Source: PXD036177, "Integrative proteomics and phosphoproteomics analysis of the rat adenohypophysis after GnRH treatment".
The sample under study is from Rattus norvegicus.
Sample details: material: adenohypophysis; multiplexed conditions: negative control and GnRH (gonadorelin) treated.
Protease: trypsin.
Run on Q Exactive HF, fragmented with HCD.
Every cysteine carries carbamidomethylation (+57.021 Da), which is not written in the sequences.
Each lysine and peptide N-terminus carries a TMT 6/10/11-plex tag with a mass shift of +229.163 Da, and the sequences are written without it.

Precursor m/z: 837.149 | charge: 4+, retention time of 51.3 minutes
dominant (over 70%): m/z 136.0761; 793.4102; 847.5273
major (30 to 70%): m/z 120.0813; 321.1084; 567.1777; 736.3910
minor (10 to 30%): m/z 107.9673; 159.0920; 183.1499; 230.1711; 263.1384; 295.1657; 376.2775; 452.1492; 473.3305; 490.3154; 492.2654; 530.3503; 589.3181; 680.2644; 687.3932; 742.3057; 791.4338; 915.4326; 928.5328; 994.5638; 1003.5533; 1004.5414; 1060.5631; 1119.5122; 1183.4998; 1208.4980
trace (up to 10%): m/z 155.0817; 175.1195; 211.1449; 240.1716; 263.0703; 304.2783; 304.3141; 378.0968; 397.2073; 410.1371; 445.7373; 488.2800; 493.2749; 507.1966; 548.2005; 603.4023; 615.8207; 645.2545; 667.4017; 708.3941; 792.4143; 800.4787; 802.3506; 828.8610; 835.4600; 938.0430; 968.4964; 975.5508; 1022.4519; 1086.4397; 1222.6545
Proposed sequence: FDPFGPIGTSPSGPNPDHLPPPGYDDM[+15.9949]YL - fairly high
Modified residues: oxidation on M27
Formula: C151[13C]4H218N33[15N]O47S
Calculated monoisotopic mass: 3344.5539 Da
Matched intensity: 39%
Bond coverage: 9 of 28
Protein match: Proteasome inhibitor PI31 subunit (Psmf1, Q5XIU5)
Measured neutral mass: 3344.567 Da
Order not shown by the fragments: F1-D2, P6-I7, T9-L19, P21-M27, Y28-L29
Annotated peaks:
* 120.08 = Imm-F
* 136.08 = Imm-Y
* 230.17 = tag ion
* 295.17 = y2
* 378.10 = internal DDM[+15.9949]
* 492.27 = b2
* 548.20 = internal PGYDD
* 589.32 = b3
* 645.25 = internal PPGYDD
* 708.39 = a4
* 736.39 = b4
* 793.41 = b5
* 975.55 = a7
* 1003.55 = b7
* 1022.45 = y9-CH4SO
* 1060.56 = b8
* 1086.44 = y9
* 1183.50 = y10